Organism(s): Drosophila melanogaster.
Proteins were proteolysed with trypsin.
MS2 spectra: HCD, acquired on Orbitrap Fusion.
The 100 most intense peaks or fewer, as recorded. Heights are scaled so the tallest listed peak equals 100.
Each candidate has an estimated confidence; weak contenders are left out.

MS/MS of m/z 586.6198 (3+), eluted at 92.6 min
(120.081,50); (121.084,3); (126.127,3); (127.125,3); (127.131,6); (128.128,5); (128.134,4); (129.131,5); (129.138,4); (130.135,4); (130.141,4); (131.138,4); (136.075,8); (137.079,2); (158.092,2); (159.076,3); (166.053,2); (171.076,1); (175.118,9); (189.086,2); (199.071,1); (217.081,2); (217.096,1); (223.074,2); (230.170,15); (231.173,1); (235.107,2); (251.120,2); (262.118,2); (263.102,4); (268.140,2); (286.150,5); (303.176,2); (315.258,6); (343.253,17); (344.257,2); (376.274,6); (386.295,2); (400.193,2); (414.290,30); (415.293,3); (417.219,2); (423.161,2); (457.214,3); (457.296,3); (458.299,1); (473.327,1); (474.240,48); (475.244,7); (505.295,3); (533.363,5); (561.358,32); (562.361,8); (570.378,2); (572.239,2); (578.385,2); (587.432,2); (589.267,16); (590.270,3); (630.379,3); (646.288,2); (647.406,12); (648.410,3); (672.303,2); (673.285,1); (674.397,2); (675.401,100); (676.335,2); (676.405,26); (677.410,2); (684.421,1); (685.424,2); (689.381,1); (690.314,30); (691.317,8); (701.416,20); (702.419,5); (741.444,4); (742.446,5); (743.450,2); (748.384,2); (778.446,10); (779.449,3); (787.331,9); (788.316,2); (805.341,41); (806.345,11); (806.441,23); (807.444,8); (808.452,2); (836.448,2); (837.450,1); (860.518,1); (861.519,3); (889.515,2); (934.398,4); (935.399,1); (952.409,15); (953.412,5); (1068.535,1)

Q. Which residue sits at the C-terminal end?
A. R, arginine.

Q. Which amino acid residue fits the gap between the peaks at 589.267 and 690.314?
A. That is a gap of 101.047, so it matches threonine (T) (residue mass 101.048).

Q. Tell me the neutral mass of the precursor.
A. 1756.838 Da. Working: subtract the proton mass 1.00728 from the m/z, then multiply by 3.

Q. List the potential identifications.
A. [+229.1629]-IAFNMFDTDGNQR [high, 99%]

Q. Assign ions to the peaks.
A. 120.081 imm. F | 121.084 imm. F M+1 | 126.127 tag reporter | 127.125 tag reporter | 127.131 tag reporter | 128.128 tag reporter | 128.134 tag reporter | 129.131 tag reporter | 129.138 tag reporter | 130.135 tag reporter | 130.141 tag reporter | 131.138 tag reporter | 158.092 y1-NH3 | 175.118 y1 | 189.086 internal-DT-CO | 199.071 internal-DT-H2O | 217.081 internal-DT | 230.170 tag ion | 231.173 tag ion M+1 | 235.107 internal-FD-CO | 262.118 internal-FN | 263.102 internal-FD | 286.150 y2-NH3 | 303.176 y2 | 315.258 a1 | 343.253 b1 | 344.257 b1 M+1 | 386.295 a2 | 400.193 y3-NH3 | 414.290 b2 | 415.293 b2 M+1 | 417.219 y3 | 457.214 y4-NH3 | 474.240 y4 | 475.244 y4 M+1 | 533.363 a3 | 561.358 b3 | 562.361 b3 M+1 | 572.239 y5-NH3 | 589.267 y5 | 590.270 y5 M+1 | 647.406 a4 | 648.410 a4 M+1 | 672.303 y6-H2O | 673.285 y6-NH3 | 675.401 b4 | 676.405 b4 M+1 | 677.410 b4 M+2 | 690.314 y6 | 691.317 y6 M+1 | 778.446 a5 | 779.449 a5 M+1 | 787.331 y7-H2O | 788.316 y7-NH3 | 805.341 y7 | 806.345 y7 M+1 | 806.441 b5 | 807.444 b5 M+1 | 808.452 b5 M+2 | 934.398 y8-H2O | 935.399 y8-H2O M+1 | 952.409 y8 | 953.412 y8 M+1 | 1068.535 b7

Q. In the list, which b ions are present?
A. b1, b2, b3, b4, b5 and b7.

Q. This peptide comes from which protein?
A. Mitochondrial calcium uptake 3, isoform D (MICU3, A0A0B4KHF1), residues 194 to 206.